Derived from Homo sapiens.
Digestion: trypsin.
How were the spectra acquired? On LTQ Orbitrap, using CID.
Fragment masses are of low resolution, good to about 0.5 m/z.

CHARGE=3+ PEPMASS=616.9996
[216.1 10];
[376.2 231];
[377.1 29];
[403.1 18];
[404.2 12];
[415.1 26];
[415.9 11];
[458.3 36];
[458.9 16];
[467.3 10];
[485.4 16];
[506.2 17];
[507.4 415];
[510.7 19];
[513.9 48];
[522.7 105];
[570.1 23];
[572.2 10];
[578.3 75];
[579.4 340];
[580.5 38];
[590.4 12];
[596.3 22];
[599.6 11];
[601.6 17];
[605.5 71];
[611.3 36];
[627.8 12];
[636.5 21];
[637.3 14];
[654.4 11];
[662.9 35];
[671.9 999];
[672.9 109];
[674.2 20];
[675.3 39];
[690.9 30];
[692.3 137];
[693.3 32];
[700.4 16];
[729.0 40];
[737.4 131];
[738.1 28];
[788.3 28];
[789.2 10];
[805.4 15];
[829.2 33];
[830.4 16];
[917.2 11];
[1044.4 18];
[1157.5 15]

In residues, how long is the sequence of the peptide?
The peptide has 13 residues.

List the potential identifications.
1. (tmt)-GPTSQESQLNAMK(tmt) (prob. 99%)

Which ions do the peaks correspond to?
376.2: y1+
507.4: y2+
578.3: y3+
692.3: y4+
829.2: b6+
415.1: b6++
522.7: b8++
579.4: b9++
636.5: b10++
671.9: b11++
737.4: b12++
675.3: y4-NH3+
788.3: y5-NH3+
513.9: b8-H2O++
570.1: b9-H2O++
662.9: b11-H2O++
611.3: parent-H2O+++
377.1: y1+ isotope
693.3: y4+ isotope
789.2: y5-NH3+ isotope
830.4: b6+ isotope